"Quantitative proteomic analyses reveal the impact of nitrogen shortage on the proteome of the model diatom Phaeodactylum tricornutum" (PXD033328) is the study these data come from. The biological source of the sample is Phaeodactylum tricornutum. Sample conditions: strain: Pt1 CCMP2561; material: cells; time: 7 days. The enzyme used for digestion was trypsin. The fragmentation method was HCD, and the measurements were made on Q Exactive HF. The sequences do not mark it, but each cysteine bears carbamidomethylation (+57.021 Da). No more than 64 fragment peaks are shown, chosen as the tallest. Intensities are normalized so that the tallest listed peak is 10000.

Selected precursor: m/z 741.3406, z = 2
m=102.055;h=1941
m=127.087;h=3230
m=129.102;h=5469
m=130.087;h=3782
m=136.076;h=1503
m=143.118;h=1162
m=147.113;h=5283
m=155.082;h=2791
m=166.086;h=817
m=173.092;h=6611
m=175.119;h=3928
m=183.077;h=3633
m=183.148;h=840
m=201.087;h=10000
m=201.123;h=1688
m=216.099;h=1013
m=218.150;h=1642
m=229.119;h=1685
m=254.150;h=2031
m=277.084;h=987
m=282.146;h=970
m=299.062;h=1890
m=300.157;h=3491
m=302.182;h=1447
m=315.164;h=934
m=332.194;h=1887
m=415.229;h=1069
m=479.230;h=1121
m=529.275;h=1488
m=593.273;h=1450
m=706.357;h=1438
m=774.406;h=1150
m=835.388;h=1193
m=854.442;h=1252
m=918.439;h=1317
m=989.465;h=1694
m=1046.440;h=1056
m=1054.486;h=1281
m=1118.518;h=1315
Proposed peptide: EAVEAM[+15.9949]ELNM[+15.9949]NAK
Chance of being right: 90%
Elemental formula: C59H100N16O24S2 | Calculated monoisotopic mass: 1480.6538 Da | Share of listed intensity explained: 68% | Cleavages seen: 8 of 12 | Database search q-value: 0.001 | Protein's organism: Phaeodactylum tricornutum | Measured neutral mass: 1480.667 Da
Fragment ions: 201.087 = b2 | 173.092 = a2 | 129.102 = y1-H2O | 147.113 = y1 | 130.087 = y1-NH3 | 183.077 = b2-H2O | 300.157 = b3 | 102.055 = a1 | 332.194 = y3 | 201.123 = y2-NH3 | 229.119 = internal VE | 218.150 = y2 | 529.275 = y5-CH4SO | 593.273 = y5 | 706.357 = y6 | 918.439 = y8-CH4SO | 1118.518 = y10-CH4SO | 479.230 = y4 | 415.229 = y4-CH4SO | 277.084 = internal M[+15.9949]E | 282.146 = b3-H2O | 315.164 = y3-NH3